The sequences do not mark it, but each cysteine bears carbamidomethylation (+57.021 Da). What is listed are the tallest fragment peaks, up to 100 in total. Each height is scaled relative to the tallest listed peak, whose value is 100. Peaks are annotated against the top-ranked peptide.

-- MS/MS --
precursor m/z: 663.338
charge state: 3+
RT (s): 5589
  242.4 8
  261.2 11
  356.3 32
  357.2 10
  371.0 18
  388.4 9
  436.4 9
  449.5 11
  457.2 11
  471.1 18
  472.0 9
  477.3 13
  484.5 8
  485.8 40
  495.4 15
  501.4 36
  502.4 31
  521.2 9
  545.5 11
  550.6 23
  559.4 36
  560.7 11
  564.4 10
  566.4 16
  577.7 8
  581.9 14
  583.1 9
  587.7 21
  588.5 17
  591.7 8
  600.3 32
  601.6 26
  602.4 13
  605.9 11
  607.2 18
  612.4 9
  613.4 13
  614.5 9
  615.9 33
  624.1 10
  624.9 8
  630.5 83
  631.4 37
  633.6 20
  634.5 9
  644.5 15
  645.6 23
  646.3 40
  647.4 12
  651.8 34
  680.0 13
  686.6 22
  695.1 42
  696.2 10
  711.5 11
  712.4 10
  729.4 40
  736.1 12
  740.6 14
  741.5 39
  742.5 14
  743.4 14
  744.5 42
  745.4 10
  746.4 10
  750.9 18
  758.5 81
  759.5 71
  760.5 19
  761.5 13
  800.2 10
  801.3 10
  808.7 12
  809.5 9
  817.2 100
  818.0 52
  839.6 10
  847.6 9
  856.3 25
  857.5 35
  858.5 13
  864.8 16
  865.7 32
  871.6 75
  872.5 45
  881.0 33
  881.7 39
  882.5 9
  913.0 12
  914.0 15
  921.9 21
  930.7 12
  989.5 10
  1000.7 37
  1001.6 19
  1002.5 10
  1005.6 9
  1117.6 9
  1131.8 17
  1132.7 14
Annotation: b3+ 356.3, b3+ isotope 357.2, y3+ 388.4, y4+ 501.4, b9++ 559.4, y9++ 566.4, b5+ 600.3, y5-H2O+ 612.4, y5-NH3+ 613.4, b10++ 615.9, y5+ 630.5, y5+ isotope 631.4, b11++ 680.0, y11++ 695.1, b6+ 729.4, b12++ 744.5, y6+ 758.5, y13++ 817.2, b7+ 857.5, b7+ isotope 858.5, y7+ 871.6, y7+ isotope 872.5, y14++ 881.0, y8+ 1000.7, y8+ isotope 1001.6, b9+ 1117.6
Proposed sequence: (+27.99)-AQKDEEKMEIQEIQLK 0.85
PTMs: formylation on the N-terminus
Elemental formula: C84H142N22O31S
Explained intensity: 43%
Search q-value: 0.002
Protein: Tropomyosin alpha-1 chain (TPM1, P09493)
Location: 134-149
Organism: Homo sapiens
Observed mass: 1986.992 Da
Order taken from the database: A1-Q2, D4-E5, Q14-K16

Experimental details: Taxonomy: Homo sapiens. Conditions of this sample: material: carotid atherosclerotic plaque tissue; clinical group: carotid atherosclerosis; method: SDS-PAGE in-gel tryptic digest, label-free LC-MS/MS; fraction: gel band 15. Protein digestion was performed with trypsin. The data were collected using CID fragmentation. MS2 resolution: low (0.5 m/z tolerance).